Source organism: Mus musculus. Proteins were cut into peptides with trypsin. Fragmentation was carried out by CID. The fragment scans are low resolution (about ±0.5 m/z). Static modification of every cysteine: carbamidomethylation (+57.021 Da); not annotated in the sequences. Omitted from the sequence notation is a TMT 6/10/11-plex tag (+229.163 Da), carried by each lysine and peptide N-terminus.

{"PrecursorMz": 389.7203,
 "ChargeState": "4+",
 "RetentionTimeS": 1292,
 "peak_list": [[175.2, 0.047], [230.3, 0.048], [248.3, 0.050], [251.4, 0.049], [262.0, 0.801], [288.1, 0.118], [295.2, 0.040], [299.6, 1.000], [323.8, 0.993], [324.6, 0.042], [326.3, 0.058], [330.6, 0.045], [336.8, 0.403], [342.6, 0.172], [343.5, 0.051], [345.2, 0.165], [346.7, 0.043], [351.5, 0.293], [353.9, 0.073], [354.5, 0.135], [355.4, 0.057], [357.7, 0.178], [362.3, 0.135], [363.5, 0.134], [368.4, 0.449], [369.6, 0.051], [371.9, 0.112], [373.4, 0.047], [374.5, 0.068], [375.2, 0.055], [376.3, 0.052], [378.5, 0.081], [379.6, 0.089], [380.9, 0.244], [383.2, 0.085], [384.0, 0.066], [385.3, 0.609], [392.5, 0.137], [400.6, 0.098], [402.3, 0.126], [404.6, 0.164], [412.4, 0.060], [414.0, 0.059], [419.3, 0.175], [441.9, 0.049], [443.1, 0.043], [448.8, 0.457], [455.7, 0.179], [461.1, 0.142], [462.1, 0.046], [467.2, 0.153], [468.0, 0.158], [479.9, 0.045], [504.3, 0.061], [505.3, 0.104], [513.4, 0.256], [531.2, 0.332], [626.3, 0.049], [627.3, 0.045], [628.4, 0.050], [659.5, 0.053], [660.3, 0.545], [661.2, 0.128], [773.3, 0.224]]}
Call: N(deam)GEELHGGKR
P(correct): 0.99
Formula: C60[13C]8H112N18[15N]2O21
Monoisotopic mass: 1554.8520 Da
Precursor mass error: +0.1 ppm
Backbone bonds with an ion: 7 of 9
Protein: Vacuolar protein sorting-associated protein 35 (Vps35, Q9EQH3)
Position in protein: 686-695
Taxon: Mus musculus
Measured neutral mass: 1554.852 Da
Stretches of unproven order: G7-K9
Fragment annotation:
  175.2 y1
  262.0 y5(3+)
  299.6 y6(3+)
  323.8 y4(2+)
  342.6 y7(3+)
  345.2 b1
  385.3 precursor-H2O(4+)
  392.5 y5(2+)
  402.3 b2
  448.8 y6(2+)
  455.7 b6(2+)
  513.4 y7(2+)
  531.2 b3
  628.4 y4-H2O
  660.3 b4
  661.2 b4 iso1
  773.3 b5